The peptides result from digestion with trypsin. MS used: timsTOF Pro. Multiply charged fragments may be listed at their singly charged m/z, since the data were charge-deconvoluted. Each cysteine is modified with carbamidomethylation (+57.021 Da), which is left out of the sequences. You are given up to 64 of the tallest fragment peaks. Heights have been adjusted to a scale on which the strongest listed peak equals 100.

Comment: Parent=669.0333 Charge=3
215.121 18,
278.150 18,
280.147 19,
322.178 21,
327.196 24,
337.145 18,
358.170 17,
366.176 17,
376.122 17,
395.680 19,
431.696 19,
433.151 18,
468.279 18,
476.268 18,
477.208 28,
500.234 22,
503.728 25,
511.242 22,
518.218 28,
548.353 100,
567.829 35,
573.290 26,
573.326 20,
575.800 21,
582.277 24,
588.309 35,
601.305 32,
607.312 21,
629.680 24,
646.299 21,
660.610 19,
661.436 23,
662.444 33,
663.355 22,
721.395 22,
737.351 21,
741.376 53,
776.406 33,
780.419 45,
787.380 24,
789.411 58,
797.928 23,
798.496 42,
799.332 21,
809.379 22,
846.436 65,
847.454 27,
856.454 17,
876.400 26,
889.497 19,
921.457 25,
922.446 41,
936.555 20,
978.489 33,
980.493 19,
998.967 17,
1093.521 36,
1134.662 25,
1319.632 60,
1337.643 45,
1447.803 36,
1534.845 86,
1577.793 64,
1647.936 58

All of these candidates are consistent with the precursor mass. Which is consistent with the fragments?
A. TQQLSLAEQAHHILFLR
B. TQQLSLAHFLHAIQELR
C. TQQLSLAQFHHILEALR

Pick A, TQQLSLAEQAHHILFLR. Compare the matched b and y ions: 10 for A, 4 for B and 4 for C.

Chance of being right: 99%
Peak labels: 358.170 = b3 | 468.279 = y7²⁺ | 548.353 = y4 | 567.829 = y9²⁺ | 661.436 = y5 | 663.355 = precursor-NH3³⁺ | 798.496 = y6 | 1134.662 = y9 | 1447.803 = y12 | 1534.845 = y13 | 1647.936 = y14